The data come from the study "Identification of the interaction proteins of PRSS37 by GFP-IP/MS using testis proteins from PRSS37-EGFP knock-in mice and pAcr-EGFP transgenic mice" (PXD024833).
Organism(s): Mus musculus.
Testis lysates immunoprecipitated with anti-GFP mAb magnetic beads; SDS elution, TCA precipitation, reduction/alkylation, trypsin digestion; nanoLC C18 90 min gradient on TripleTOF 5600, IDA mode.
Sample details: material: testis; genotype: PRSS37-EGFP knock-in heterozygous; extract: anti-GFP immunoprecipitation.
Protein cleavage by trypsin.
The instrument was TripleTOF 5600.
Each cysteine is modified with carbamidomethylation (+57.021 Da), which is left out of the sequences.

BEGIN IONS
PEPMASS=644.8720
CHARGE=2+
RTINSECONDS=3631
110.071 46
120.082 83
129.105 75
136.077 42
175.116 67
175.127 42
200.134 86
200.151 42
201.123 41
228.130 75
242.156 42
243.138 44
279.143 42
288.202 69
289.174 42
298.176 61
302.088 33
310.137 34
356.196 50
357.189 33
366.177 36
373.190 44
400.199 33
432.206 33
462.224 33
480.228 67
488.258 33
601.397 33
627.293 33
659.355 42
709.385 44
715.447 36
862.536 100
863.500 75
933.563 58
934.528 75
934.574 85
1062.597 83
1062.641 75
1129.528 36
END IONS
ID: NLQAFNSLILR - confident
Modifications: none; Calculated monoisotopic mass: 1287.7299 Da; Share of listed intensity explained: 22%; Protein match: Dynein, axonemal, heavy chain 10 (Dnah10, D3YYQ8); Residues: 999-1009; Protein's organism: Mus musculus; Precursor neutral mass: 1287.729 Da; Order taken from the database: N1-L2, A4-F5, S7-I9
Explained peaks: 120.082 [imm. F], 228.130 [b_2], 288.202 [y_2], 175.116 [y_1], 933.563 [y_8], 356.196 [b_3], 715.447 [y_6], 601.397 [y_5]